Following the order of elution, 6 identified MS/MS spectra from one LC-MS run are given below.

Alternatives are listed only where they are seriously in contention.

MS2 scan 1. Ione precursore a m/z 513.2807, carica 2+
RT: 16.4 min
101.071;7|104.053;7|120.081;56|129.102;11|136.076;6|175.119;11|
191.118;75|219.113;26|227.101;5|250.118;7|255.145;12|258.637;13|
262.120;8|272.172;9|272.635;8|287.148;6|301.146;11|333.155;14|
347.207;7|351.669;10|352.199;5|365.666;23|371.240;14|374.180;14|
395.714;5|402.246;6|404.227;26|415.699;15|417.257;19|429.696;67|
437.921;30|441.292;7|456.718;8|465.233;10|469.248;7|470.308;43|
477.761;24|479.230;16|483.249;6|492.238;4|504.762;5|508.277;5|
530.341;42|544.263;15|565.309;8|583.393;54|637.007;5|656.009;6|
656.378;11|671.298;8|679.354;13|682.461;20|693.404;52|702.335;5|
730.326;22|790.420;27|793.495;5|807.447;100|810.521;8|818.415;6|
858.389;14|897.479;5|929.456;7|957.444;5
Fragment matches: 417.257 [y(3) +NRK], 530.341 [y(4) +L], 693.404 [y(5) +Y], 347.207 [y(5)++], 807.447 [y(6) +N], 404.227 [y(6)++], 477.761 [y(7)++ +F], 219.113 [b(2) +AF], 333.155 [b(3) +N], 129.102 [y(1)-H2O], 790.420 [y(6)-NH3], 395.714 [y(6)-NH3++], 469.248 [y(7)-NH3++], 191.118 [a(2)], 504.762 [precursor-NH3++], 262.120 [int(FN)], 120.081 [imm. F], 136.076 [imm. Y]
Shortlist:
1) AFNYLNRK (99%)
Probable co-eluting peptide: SRYHGEQVLVVPR (3+, m/z 513.95): 175.119 [y(1)], 272.172 [y(2)], 371.240 [y(3)], 470.308 [y(4)], 544.263 [b(4)], 583.393 [y(5)], 682.461 [y(6)], 730.326 [b(6)], 810.521 [y(7)], 858.389 [b(7)]

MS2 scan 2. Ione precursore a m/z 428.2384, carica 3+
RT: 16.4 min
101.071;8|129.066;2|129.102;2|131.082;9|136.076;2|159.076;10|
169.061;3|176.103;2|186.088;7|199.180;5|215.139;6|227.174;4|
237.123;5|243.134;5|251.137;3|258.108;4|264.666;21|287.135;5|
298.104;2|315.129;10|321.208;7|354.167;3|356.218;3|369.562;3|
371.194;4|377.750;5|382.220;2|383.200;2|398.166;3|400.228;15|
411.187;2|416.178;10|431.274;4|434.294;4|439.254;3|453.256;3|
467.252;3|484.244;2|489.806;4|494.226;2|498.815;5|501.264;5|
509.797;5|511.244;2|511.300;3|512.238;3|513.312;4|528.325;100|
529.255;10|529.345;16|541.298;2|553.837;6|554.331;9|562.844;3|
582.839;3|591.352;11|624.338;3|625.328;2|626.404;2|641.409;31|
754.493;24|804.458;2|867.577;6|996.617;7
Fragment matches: 804.458 [y(7)], 453.256 [y(8)++ +T], 509.797 [y(9)++ +L], 237.123 [a(2)], 136.076 [imm. Y]
Shortlist:
1) TYLTTGIKETR (90%)
Probable co-eluting peptide: TGQEIILPQRK (3+, m/z 428.25): 159.076 [b(2)], 287.135 [b(3)], 416.178 [b(4)], 431.274 [y(3)], 528.325 [y(4)], 641.409 [y(5)], 754.493 [y(6)], 867.577 [y(7)], 996.617 [y(8)]

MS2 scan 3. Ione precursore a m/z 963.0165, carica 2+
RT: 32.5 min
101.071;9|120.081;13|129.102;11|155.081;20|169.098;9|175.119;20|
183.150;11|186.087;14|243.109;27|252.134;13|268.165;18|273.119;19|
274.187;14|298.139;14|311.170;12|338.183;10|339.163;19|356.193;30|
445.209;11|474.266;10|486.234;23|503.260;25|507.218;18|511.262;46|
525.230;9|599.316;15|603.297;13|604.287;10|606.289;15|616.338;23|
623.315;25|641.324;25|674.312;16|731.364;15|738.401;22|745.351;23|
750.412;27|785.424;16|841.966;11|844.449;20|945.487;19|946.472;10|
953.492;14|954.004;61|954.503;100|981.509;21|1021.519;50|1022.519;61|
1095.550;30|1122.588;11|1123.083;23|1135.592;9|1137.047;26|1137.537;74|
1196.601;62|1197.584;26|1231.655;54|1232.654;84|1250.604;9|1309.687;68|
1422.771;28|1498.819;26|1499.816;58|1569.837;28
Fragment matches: 175.119 [y(1) +R], 274.187 [y(2) +V], 474.266 [y(4) +AE], 731.364 [y(6) +QE], 844.449 [y(7) +L], 981.509 [y(8) +H], 1095.550 [y(9) +N], 1196.601 [y(10) +T], 1309.687 [y(11) +L], 1422.771 [y(12) +I], 1569.837 [y(13) +F], 785.424 [y(13)++], 841.966 [y(14)++ +I], 243.109 [b(2) +QN], 356.193 [b(3) +I], 503.260 [b(4) +F], 338.183 [b(3)-H2O], 339.163 [b(3)-NH3], 486.234 [b(4)-NH3], 599.316 [b(5)-NH3], 101.071 [a(1)], 954.004 [precursor-H2O++], 954.503 [precursor-NH3++], 120.081 [imm. F]
Shortlist:
1) QNIFILTNHLQEAEVR (99%)

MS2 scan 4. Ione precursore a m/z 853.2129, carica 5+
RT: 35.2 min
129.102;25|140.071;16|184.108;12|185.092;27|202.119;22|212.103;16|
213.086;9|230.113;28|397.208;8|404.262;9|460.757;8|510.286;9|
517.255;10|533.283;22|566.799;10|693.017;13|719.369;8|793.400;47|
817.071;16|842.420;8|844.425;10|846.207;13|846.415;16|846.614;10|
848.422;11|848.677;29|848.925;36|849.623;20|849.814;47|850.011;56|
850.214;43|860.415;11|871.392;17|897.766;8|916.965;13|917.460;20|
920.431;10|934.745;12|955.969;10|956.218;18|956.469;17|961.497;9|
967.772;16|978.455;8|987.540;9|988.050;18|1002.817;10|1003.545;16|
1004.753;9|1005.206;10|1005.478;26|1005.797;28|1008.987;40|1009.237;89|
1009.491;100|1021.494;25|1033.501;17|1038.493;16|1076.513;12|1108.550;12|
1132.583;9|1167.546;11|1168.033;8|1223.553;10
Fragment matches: 533.283 [y(4)], 793.400 [y(6) +PY], 397.208 [y(6)++], 1021.494 [y(8) +PM], 1223.553 [y(10) +DS], 871.392 [y(15)++], 978.455 [y(17)++ +TL], 1167.546 [y(20)++ +SYQ], 934.745 [y(24)+++], 967.772 [y(25)+++ +V], 1005.478 [y(26)+++ +I], 1038.493 [y(27)+++ +V], 230.113 [b(2) +QT], 212.103 [b(2)-H2O], 213.086 [b(2)-NH3], 920.431 [b(8)-NH3], 1033.501 [b(9)-NH3], 517.255 [b(9)-NH3++], 1132.583 [b(10)-NH3], 566.799 [b(10)-NH3++], 956.469 [b(17)-NH3++], 202.119 [a(2)], 849.623 [precursor-H2O^5], 849.814 [precursor-NH3^5], 850.011 [precursor-NH3^5 13C], 850.214 [precursor-NH3^5 13C2]
Shortlist:
1) QTPDQRPNIVVIVTDDHSYQTLGTCEKDSPMPYPNFR (90%)

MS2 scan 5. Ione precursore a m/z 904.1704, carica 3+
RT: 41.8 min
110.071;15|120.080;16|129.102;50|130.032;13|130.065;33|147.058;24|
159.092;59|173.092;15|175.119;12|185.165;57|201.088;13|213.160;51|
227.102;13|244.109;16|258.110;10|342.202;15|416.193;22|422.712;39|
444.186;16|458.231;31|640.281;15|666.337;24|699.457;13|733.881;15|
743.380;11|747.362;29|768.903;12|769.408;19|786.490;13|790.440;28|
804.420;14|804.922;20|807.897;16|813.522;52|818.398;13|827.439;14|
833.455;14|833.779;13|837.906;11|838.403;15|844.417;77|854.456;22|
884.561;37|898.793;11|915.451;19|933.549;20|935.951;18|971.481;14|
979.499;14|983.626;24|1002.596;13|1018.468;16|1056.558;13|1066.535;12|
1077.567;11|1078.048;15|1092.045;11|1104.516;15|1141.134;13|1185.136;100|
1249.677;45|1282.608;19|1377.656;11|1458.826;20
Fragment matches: 813.522 [y(8)], 884.561 [y(9) +A], 983.626 [y(10) +V], 1185.136 [y(21)++], 790.440 [y(21)+++], 1249.677 [y(22)++ +E], 833.455 [y(22)+++], 213.160 [b(2) +LV], 342.202 [b(3) +E], 743.380 [b(12)++], 807.897 [b(13)++ +E], 129.102 [y(1)-H2O], 185.165 [a(2)]
Shortlist:
1) LVEPEMMERIEKEIVAPTVAGLKK (90%)

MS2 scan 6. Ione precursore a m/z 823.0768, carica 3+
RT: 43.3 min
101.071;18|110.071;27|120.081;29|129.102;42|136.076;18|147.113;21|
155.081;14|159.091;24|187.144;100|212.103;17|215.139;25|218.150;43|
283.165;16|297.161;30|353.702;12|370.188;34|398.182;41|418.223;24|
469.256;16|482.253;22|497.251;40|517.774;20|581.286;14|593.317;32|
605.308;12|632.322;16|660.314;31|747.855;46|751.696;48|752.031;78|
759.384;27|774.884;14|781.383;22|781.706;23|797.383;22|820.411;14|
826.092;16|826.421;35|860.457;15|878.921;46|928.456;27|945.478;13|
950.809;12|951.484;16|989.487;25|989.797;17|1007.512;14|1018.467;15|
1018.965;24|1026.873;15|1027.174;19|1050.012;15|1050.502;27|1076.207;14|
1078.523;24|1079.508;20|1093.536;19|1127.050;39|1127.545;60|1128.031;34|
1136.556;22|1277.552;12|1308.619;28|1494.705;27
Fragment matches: 147.113 [y(1) +K], 218.150 [y(2) +A], 860.457 [y(8)], 1007.512 [y(9) +F], 1136.556 [y(10) +E], 1308.619 [y(12) +GD], 1494.705 [y(13) +W], 747.855 [y(13)++], 797.383 [y(14)++ +V], 878.921 [y(15)++ +Y], 928.456 [y(16)++ +V], 1050.012 [y(18)++ +GW], 1078.523 [y(19)++ +G], 1127.050 [y(20)++ +P], 751.696 [y(20)+++], 215.139 [b(2) +TL], 129.102 [y(1)-H2O], 187.144 [a(2)], 212.103 [int(PGG)], 398.182 [int(PGGW)], 497.251 [int(PGGWV)], 660.314 [int(PGGWVY)], 120.081 [imm. F], 136.076 [imm. Y], 159.091 [imm. W], 752.031 [y(20)+++ 13C], 1127.545 [y(20)++ 13C]
Shortlist:
1) TLPGGWVYVWGDEFNGSRIDAK (99%)

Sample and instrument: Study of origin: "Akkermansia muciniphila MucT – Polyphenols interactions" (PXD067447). Sample organism: Akkermansia muciniphila ATCC BAA-835. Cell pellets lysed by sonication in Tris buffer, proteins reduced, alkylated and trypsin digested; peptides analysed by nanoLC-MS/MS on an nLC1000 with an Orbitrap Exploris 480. Recorded for this sample: strain: MucT (ATCC BAA-835); material: cells; medium: basal medium; treatment: vehicle control; time: 12 h. Proteolysis: trypsin. Which instrument and fragmentation? Orbitrap Exploris 480 and HCD.